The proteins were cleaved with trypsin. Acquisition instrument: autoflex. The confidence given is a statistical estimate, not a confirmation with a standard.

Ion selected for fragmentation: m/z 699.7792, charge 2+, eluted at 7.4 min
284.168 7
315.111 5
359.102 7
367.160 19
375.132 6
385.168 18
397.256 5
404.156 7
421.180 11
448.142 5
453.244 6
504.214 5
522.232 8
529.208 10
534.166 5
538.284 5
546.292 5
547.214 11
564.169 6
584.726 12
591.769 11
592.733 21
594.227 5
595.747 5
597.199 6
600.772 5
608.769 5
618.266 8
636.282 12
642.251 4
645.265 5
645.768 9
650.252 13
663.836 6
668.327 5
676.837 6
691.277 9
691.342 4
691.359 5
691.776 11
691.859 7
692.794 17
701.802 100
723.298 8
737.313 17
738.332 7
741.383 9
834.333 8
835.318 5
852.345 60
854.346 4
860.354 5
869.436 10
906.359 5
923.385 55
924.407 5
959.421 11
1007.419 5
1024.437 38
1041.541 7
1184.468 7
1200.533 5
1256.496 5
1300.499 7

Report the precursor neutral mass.
Neutral mass: 1397.544 Da; formula: (m/z − 1.00728) × 2.

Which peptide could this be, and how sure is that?
VDC[Carbamidomethyl]TAN[Deamidated]TNTC[Carbamidomethyl]NK
Assignment confidence: fairly confident
Close rivals: none found

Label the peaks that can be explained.
375.132 b3, 404.156 y3-NH3, 421.180 y3, 504.214 y4-H2O, 522.232 y4, 529.208 b5-H2O, 547.214 b5, 592.733 y10 2+, 618.266 y5-H2O, 636.282 y5, 650.252 y11 2+, 691.277 parent-NH3 2+, 691.776 parent-NH3 2+ isotope, 737.313 y6, 834.333 y7-H2O, 835.318 y7-NH3, 852.345 y7, 906.359 y8-NH3, 923.385 y8, 1007.419 y9-NH3, 1024.437 y9, 1184.468 y10

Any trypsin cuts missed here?
None.